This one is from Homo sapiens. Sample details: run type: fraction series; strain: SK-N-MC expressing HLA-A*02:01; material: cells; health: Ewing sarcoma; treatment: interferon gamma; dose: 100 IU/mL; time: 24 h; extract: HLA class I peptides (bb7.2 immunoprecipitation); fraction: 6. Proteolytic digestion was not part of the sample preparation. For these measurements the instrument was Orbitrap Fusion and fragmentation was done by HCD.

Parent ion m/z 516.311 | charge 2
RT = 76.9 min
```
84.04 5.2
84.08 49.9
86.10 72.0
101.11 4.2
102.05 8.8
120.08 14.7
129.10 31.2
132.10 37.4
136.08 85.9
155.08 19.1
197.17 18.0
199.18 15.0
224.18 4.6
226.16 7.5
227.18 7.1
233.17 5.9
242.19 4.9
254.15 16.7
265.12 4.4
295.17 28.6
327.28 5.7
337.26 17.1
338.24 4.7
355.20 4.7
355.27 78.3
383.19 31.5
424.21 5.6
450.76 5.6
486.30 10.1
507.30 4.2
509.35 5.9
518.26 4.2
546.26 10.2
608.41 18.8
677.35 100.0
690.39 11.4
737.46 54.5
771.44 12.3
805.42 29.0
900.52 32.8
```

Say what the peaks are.
132.10	y1
295.17	y2
424.21	y3
677.35	y6
242.19	b2
355.27	b3
509.35	b5
608.41	b6
737.46	b7
900.52	b8
450.76	b8²⁺
224.18	b2-H2O
337.26	b3-H2O
338.24	b3-NH3
101.11	a1
327.28	a3
507.30	parent-H2O²⁺
155.08	int. PG
199.18	int. LI-CO
227.18	int. LI
254.15	int. PGV
383.19	int. PGVE
546.26	int. PGVEY
84.04	imm. E-H2O
84.08	imm. K-NH3
86.10	imm. L/I
102.05	imm. E
136.08	imm. Y

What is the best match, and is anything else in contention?
KLIPGVEYL
Chance of being right: 99%

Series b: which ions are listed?
b2, b3, b5, b6, b7 and b8.

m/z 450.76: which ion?
Identity of m/z 450.76: b8²⁺ - the first 8 residues (KLIPGVEY), charge 2+.

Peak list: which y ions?
y1, y2, y3 and y6.

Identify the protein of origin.
Tenascin (TNC, P24821), residues 1768 to 1776.